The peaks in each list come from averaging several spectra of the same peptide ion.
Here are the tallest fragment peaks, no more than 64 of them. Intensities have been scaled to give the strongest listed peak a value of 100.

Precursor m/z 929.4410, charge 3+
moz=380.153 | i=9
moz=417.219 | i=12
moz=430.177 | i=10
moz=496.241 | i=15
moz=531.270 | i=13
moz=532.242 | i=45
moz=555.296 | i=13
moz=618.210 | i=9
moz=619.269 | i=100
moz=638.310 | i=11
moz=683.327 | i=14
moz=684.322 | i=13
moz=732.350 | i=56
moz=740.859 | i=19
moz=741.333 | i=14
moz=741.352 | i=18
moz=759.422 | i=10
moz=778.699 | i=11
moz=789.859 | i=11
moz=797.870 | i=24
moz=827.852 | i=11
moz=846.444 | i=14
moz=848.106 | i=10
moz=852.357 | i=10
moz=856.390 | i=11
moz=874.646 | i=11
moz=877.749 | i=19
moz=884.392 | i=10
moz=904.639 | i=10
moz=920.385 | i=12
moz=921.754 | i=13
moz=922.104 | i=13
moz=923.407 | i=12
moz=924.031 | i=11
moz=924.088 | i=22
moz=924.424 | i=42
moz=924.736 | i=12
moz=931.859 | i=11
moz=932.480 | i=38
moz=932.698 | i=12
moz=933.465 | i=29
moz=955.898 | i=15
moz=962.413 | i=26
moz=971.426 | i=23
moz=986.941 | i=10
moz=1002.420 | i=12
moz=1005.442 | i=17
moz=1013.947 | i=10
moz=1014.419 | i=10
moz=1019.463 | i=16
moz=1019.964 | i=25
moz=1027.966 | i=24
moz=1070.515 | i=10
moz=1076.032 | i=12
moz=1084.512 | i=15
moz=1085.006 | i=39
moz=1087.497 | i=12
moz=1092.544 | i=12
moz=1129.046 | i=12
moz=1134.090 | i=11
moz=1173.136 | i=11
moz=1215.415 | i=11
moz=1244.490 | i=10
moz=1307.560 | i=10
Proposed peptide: VASTHPLAVTN(+0.98)C(+57.02)NIDMESLISDQNR (more likely than not, 75%); alternatively VASTHPLAVTNC(+57.02)N(+0.98)IDMESLISDQNR (less likely, 20%)
Fragment ions, taking the likeliest candidate: 417.219 [y3], 496.241 [b5], 531.270 [y9 2+], 532.242 [y4], 619.269 [y5], 732.350 [y6], 759.422 [b8-H2O], 797.870 [b15 2+], 923.407 [precursor-H2O 3+], 932.480 [y8], 955.898 [y16 2+], 962.413 [b18-H2O 2+], 971.426 [b18 2+], 1005.442 [y17 2+], 1019.463 [b19-NH3 2+], 1019.964 [b19-NH3 2+ 13C], 1027.966 [b19 2+], 1084.512 [b20 2+], 1092.544 [b11], 1307.560 [y11]

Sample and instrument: Sample: Zea mays. Fragmentation was done with CID.